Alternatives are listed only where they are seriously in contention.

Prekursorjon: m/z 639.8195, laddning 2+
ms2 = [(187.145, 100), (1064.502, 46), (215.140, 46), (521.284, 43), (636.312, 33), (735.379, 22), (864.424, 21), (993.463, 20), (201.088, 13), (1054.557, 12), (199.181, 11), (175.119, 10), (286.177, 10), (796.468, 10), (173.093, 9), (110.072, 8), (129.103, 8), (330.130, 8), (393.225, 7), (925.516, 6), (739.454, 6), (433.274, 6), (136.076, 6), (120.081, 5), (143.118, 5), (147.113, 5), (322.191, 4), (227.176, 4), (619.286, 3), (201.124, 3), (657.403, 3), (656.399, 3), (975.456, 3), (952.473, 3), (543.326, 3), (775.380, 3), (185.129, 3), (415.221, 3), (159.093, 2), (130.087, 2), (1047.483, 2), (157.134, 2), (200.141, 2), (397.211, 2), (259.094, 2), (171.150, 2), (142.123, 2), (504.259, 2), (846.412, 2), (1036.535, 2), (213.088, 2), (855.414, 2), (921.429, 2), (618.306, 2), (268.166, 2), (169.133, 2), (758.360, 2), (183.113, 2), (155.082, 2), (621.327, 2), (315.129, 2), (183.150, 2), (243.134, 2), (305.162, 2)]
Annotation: y(1) +R = 175.119 | y(2) +F = 322.191 | y(3) +A = 393.225 | y(4) +Q = 521.284 | y(5) +N[+0.9840] = 636.312 | y(6) +V = 735.379 | y(7) +E = 864.424 | y(8) +E = 993.463 | y(9) +A = 1064.502 | b(2) +TL = 215.140 | b(3) +A = 286.177 | b(4) +E = 415.221 | b(7) +EVN[+0.9840] = 758.360 | y(2)-NH3 = 305.162 | y(4)-NH3 = 504.259 | y(5)-NH3 = 619.286 | y(7)-H2O = 846.412 | y(8)-H2O = 975.456 | y(9)-NH3 = 1047.483 | b(3)-H2O = 268.166 | b(4)-H2O = 397.211 | a(2) = 187.145 | internal-LA-CO = 157.134 | internal-AE-CO = 173.093 | internal-LA = 185.129 | internal-AE = 201.088 | internal-EE = 259.094 | internal-N[+0.9840]QA = 315.129 | internal-AEE = 330.130 | imm F = 120.081
Ranked matches: {"TLAEEVN[+0.9840]QAFR": "very strong, 99%"}
PTMs: deamidation on N7
Molecular formula: C55H87N15O20
Theoretical neutral mass: 1277.6252 Da
Precursor error: -0.6 ppm
Explained intensity: 76%
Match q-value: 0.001
Measured neutral mass: 1277.624 Da

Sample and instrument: Species sampled: Triticum aestivum. The peptides come from proteins digested with trypsin. Precursor fragmentation: HCD.